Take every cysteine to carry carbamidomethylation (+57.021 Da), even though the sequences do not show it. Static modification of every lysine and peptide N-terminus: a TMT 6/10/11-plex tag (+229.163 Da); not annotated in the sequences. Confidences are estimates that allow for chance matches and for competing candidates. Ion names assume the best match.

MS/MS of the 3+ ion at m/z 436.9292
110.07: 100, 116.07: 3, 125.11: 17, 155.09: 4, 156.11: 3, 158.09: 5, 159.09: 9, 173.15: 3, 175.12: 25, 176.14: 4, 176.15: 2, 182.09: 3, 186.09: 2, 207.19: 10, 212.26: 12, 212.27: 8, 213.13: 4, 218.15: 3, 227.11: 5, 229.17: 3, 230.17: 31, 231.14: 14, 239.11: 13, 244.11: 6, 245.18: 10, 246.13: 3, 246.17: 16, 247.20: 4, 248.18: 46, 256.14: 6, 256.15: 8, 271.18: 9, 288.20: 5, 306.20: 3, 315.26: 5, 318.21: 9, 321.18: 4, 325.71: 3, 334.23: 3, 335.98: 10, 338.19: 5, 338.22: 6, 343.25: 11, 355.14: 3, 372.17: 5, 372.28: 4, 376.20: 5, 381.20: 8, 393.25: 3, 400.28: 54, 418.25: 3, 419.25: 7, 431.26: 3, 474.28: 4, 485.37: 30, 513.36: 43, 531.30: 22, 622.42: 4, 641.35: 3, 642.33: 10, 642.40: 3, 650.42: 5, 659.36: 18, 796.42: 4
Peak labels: 175.12 [y1 +R], 288.20 [y2 +I], 474.28 [y3 +W], 531.30 [y4 +G], 659.36 [y5 +Q], 796.42 [y6 +H], 343.25 [b1 +L], 400.28 [b2 +G], 513.36 [b3 +I], 650.42 [b4 +H], 325.71 [b4 2+], 418.25 [b6 2+ +QG], 158.09 [y1-NH3], 271.18 [y2-NH3], 642.33 [y5-NH3], 315.26 [a1], 372.28 [a2], 485.37 [a3], 622.42 [a4], 431.26 [parent-NH3 3+], 186.09 [QG internal], 244.11 [GW internal], 372.17 [QGW internal], 110.07 [Imm-H], 159.09 [Imm-W], 230.17 [whole tag]
What it could be:
#1 LGIHQGWIR (very high)
PTMs: only the fixed ones
Formula: C58[13C]4H98N17[15N]O13
Calculated monoisotopic mass: 1307.7665 Da
Mass error: -0.6 ppm
Bond coverage: 8 of 8
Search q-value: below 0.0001
From protein: Phosphoribosylformylglycinamidine synthase subunit PurL (purL, Q55041)
Residues: 651-659
Species: Synechococcus elongatus

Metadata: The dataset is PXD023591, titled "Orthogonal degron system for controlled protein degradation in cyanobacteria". The specimen is from Synechococcus elongatus PCC 7942 = FACHB-805. Sample conditions: strain: PCC 7942; method: TMT labelling, nanoLC-MS/MS Q Exactive HF-X, HCD DDA; mixed conditions: uninduced, 2 h induced, 4 h induced degron system (3 replicates each). Digestion enzyme: trypsin.